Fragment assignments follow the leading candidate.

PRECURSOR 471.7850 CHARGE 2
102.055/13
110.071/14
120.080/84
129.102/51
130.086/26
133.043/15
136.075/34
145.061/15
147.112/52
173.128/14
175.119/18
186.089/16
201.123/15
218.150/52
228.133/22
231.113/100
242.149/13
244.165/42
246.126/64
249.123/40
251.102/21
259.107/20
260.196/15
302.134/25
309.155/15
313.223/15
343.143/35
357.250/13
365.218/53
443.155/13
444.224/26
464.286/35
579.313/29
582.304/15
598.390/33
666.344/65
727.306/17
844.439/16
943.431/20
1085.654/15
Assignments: 147.112 y1 +K; 244.165 y2 +P; 357.250 y3 +L; 598.390 y5 +LQ; 145.061 b2 +SG; 129.102 y1-H2O; 130.086 y1-NH3
Sequence: SGSLLQLPK (near certain)
Modifications: none; Formula: C42H75N11O13; Theoretical neutral mass: 941.5546 Da; Order not shown by the fragments: S1-G2, S3-L4, L5-Q6

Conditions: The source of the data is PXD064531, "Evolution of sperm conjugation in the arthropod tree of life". Recorded for this sample: organism: Cuerna striata; material: spermatostyles (pooled from several males); extract: SDS-PAGE gel slice, in-gel tryptic digest; fraction: gel slice 2. Digest: trypsin. Spectrometer: Orbitrap Fusion Lumos.